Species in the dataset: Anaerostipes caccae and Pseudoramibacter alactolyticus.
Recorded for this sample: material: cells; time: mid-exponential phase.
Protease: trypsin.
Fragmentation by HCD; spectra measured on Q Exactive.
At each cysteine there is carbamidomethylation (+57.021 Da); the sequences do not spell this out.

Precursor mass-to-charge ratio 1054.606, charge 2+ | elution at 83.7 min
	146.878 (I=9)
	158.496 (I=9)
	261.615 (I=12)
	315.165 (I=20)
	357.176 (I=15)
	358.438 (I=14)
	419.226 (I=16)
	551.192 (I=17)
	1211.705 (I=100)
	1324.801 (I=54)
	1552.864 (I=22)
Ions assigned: 419.226 -> y4, 1211.705 -> y11, 1324.801 -> y12, 1552.864 -> y14, 315.165 -> b3, 357.176 -> internal IQD
Peptide call: ISNIQDILPILEQIVQSGK (confidence 90%)
Monoisotopic mass: 2107.1889 Da
Backbone bonds with an ion: 5 of 18
Taxon: Anaerostipes caccae
Order taken from the database: I1-N3, I4-Q5, D6-I7, P9-V15, Q16-K19